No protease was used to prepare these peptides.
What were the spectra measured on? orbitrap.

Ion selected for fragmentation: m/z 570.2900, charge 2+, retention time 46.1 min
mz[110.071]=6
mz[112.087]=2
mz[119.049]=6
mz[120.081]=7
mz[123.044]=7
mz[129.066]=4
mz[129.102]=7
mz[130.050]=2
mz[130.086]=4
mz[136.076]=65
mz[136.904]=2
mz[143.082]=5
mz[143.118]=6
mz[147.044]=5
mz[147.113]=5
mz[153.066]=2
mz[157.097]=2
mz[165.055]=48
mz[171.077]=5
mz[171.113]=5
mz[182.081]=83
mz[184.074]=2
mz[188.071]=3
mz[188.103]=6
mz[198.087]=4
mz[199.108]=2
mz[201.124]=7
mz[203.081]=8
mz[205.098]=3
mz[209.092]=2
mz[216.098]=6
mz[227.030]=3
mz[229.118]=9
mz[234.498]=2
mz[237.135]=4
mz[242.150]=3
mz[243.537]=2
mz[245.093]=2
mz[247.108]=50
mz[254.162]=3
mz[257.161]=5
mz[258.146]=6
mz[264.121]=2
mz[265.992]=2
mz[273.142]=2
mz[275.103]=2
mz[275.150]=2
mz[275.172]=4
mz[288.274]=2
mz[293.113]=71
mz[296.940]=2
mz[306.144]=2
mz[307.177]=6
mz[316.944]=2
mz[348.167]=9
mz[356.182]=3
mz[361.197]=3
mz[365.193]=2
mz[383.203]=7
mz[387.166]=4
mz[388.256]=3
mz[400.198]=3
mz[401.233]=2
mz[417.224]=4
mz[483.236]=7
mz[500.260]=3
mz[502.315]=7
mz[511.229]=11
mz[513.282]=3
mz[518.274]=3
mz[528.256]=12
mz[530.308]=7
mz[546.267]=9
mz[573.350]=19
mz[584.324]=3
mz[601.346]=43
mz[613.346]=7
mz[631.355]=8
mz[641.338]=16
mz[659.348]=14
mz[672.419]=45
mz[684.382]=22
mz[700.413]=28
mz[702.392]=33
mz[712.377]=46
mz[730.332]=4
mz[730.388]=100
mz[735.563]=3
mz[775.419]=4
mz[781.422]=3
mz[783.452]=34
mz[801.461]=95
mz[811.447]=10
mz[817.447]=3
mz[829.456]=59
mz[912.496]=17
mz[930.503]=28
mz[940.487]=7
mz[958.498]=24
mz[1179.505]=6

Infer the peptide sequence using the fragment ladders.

The precursor ion at m/z 570.2900 carries charge 2+, so its neutral mass is 1138.565 Da.

b ladder from the N-terminus, baseline proton = 1.007:
b? 383.203: +382.196 = a stretch that the mass alone does not identify
b? 546.267: +163.064 = Y
b? 659.348: +113.081 = L/I
b? 730.388: +71.040 = A
b? 829.456: +99.068 = V
b? 958.498: +129.042 = E
Mass difference, last b ion to MH+ minus H2O: 163.06 = Y

Combined: (382.196 Da)YLAVEY. These steps give only the mass of each gap. Mass does not tell L from I, so L stands for either.

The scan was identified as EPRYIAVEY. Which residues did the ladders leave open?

EPR weighs 382.196, for the gap of 382.196.
The peptide's calculated mass is 1138.566 Da.

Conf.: near certain
Peaks accounted for: b6+ at 730.39, a7+ at 801.46, y1+ at 182.08, y2-H2O+ at 293.11, immonium Y at 136.08, b7+ at 829.46, b6-H2O+ at 712.38, internal PRYIA at 601.35, a6+ at 702.39, internal PRYIAV at 700.41, a8+ at 930.50, b8+ at 958.50, b5-H2O+ at 641.34, b5+ at 659.35, b4-H2O+ at 528.26, b7-H2O+ at 811.45, internal VE at 229.12, b4+ at 546.27, a5+ at 631.36, internal VE-CO at 201.12, b3+ at 383.20, b8-H2O+ at 940.49, internal PRYI at 530.31, internal AV-CO at 143.12, internal AV at 171.11, internal PRY at 417.22, internal PR at 254.16, a4+ at 518.27, a2+ at 199.11, b3-H2O+ at 365.19, b2-H2O+ at 209.09, immonium R-NH3 at 112.09